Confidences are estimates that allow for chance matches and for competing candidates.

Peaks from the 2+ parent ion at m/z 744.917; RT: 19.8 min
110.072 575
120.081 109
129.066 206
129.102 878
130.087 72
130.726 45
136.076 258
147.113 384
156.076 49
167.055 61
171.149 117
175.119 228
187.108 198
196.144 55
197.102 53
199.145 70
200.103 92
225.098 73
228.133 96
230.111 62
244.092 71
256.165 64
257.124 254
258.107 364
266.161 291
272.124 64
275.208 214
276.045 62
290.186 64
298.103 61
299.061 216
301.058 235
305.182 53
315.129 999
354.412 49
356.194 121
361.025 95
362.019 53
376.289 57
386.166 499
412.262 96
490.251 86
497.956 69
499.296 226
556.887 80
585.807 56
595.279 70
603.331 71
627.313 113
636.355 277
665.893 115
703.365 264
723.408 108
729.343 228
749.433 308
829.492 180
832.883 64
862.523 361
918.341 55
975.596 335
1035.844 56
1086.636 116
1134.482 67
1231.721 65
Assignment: [Carbamyl]-DVGAQILLHSHKK
Confidence in the match: 99%
Not ruled out: -
Chemical formula: C65H109N21O19
Theoretical neutral mass: 1487.8209 Da
Share of listed intensity explained: 66%
Backbone bonds with an ion: 12 of 12
Marked peaks: 147.113 [y1], 275.208 [y2], 412.262 [y3], 499.296 [y4], 636.355 [y5], 749.433 [y6], 862.523 [y7], 975.596 [y8], 1231.721 [y11], 665.893 [y12(2+)], 258.107 [b2], 315.129 [b3], 386.166 [b4], 627.313 [b6], 129.102 [y1-H2O], 130.087 [y1-NH3], 1086.636 [y9-NH3], 230.111 [a2], 129.066 [int GA], 197.102 [int HS-CO], 200.103 [int AQ], 225.098 [int HS], 228.133 [int VGA], 257.124 [int GAQ], 266.161 [int HK], 356.194 [int VGAQ], 490.251 [int HSHK], 110.072 [immonium H]

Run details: The biological material was derived from Homo sapiens. Recorded for this sample: material: lung tissue; clinical group: adjacent non-tumor lung; method: label-free LC-MS/MS, Q Exactive, basic reversed-phase fractionation; fraction: bRPLC fraction 09. The protein sample was treated with trypsin for digestion. Fragmentation = HCD.